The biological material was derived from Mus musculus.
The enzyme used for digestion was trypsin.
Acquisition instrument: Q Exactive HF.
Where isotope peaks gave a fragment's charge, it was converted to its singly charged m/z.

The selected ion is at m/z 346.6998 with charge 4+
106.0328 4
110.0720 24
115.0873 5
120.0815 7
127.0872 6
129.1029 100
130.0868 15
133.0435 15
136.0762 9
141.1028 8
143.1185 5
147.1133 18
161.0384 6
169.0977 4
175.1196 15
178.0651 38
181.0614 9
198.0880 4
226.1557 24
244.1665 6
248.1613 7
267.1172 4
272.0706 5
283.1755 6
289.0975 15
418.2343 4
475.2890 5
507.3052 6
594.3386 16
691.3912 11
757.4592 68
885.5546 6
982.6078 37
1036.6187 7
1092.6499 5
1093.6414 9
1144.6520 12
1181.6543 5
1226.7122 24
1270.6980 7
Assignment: LC[Carbamidomethyl]QPKPK[Carbamidomethyl]VQTK
Posterior probability: 70%
Alternatives: something else 30%
Observed mass: 1382.770 Da
Fragment assignments:
147.1133: y1
248.1613: y2
475.2890: y4
757.4592: y6
885.5546: y7
982.6078: y8
1270.6980: y10
129.1029: y1-H2O
130.0868: y1-NH3
1092.6499: y9-H2O
1093.6414: y9-NH3
133.0435: imm(C(cam))